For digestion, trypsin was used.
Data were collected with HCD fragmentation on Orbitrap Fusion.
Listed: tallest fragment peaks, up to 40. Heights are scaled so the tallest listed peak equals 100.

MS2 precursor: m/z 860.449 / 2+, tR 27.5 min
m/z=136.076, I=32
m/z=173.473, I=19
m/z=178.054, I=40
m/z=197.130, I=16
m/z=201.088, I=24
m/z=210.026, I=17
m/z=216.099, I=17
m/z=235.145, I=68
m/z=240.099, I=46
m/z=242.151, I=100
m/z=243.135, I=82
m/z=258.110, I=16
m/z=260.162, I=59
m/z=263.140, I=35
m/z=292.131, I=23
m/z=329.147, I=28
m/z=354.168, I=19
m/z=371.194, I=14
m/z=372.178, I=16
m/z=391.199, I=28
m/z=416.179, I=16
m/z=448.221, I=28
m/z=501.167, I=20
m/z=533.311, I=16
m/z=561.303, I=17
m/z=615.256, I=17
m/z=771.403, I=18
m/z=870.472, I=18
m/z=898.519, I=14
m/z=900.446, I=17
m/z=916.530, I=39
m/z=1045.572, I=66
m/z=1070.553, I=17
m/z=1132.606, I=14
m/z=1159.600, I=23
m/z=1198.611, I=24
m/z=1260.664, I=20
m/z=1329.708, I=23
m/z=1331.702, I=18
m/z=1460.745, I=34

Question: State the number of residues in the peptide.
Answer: The peptide is 15 residues long.

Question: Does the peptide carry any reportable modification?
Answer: No, nothing to report.

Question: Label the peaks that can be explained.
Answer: 242.151 y2-18; 243.135 y2-17; 235.145 a2; 1045.572 b9; 260.162 y2; 240.099 int(EQ-18); 916.530 b8; 263.140 b2; 1460.745 b13; 136.076 imm Y; 448.221 b4; 391.199 b3; 329.147 int(QAE); 201.088 int(AE); 292.131 int(YQ); 1159.600 y10; 1329.708 y12; 1260.664 b11; 1331.702 b12; 216.099 int(SQ); 561.303 b5; 416.179 int(ESQA); 372.178 y3-17; 258.110 int(EQ); 533.311 a5; 371.194 y3-18; 1132.606 b10; 898.519 b8-18

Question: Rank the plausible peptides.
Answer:
  VYQGINKLESQAEQL | 98%

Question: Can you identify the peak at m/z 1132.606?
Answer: Peak m/z 1132.606 -> b10: the first 10 residues (VYQGINKLES), charge 1+.

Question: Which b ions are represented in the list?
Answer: b2, b3, b4, b5, b8, b9, b10, b11, b12 and b13.

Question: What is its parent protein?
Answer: Putative hydroxylamine oxidoreductase hao (hao, Q1Q5N7, Kuenenia stuttgartiensis), residues 522 to 536.

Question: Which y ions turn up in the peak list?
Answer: y2, y10 and y12.